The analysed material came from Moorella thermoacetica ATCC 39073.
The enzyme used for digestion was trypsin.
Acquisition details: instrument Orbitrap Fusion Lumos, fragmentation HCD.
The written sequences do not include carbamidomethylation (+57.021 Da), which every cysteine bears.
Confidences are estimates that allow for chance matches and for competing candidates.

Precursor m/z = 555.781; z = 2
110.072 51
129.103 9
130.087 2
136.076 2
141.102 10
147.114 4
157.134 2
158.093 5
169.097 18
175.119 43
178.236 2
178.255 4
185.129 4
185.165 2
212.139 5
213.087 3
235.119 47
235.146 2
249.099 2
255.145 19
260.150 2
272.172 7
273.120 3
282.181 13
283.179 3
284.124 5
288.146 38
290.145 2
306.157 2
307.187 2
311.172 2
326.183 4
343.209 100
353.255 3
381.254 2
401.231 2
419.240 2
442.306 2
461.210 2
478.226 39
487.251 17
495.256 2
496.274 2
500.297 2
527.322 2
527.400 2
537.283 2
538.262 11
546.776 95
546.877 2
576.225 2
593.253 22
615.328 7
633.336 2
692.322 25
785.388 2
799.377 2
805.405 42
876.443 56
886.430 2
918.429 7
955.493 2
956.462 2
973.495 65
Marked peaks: prec-H2O 2+ = 546.78, y9 = 973.50, y8 = 876.44, imm. H = 110.07, b2 = 235.12, y1 = 175.12, y7 = 805.41, y4 = 478.23, b3-H2O = 288.15, y6 = 692.32, y5 = 593.25, internal-PA = 169.10, y9 2+ = 487.25, internal-PAL = 282.18, internal-PA-CO = 141.10, b9-H2O = 918.43, b6-H2O = 615.33, y1-NH3 = 158.09, internal-AL = 185.13, y2-NH3 = 273.12, y5-NH3 = 576.23, internal-PALVD = 496.27, y9-NH3 = 956.46, b4-H2O = 401.23, y2 = 290.15, b3 = 306.16, b4 = 419.24, y9-H2O = 955.49, b6 = 633.34, b5-H2O = 500.30, internal-AL-CO = 157.13
Candidate peptides: {"HPALVDSTDR": "99%"}
Calculated monoisotopic mass: 1109.5465 Da | Share of listed intensity explained: 75% | Bonds covered: 8 of 9 | Protein match: Large ribosomal subunit protein bL35 (rpmI, Q2RHN1) | Protein positions: 46-55 | Organism: Moorella thermoacetica | Neutral mass: 1109.547 Da | Order not fixed by the main ion series: S7-T8